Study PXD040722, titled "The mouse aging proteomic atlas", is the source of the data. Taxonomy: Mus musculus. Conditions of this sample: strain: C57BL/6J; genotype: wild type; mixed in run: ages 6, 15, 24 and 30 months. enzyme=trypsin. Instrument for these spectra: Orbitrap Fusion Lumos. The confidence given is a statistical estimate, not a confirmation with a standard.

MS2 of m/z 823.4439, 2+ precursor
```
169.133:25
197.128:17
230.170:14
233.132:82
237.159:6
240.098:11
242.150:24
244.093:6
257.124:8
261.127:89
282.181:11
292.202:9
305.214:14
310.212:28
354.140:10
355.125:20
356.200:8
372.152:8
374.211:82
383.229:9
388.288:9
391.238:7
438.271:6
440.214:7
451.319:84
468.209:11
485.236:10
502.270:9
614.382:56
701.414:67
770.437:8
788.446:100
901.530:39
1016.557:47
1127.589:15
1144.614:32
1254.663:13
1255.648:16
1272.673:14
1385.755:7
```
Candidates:
  M(+15.99)LLQQDLSSYK(+304.21) | near certain, 99%
Molecular formula: C66[13C]7H121N15[15N]2O23S
Precursor error: +0.9 ppm
Backbone bonds with an ion: 9 of 10
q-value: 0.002
Species: Mus musculus
Precursor neutral mass: 1644.873 Da
Peak identities: 197.128 [b2-CH4SO] | 233.132 [a2] | 242.150 [internal LQ] | 244.093 [internal QD] | 257.124 [internal QQ] | 261.127 [b2] | 305.214 [whole tag] | 310.212 [b3-CH4SO] | 356.200 [b3-H2O] | 372.152 [internal QQD] | 374.211 [b3] | 438.271 [b4-CH4SO] | 451.319 [y1] | 485.236 [internal LQQD] | 502.270 [b4] | 614.382 [y2] | 701.414 [y3] | 770.437 [y4-H2O] | 788.446 [y4] | 901.530 [y5] | 1016.557 [y6] | 1127.589 [y7-NH3] | 1144.614 [y7] | 1254.663 [y8-H2O] | 1255.648 [y8-NH3] | 1272.673 [y8] | 1385.755 [y9]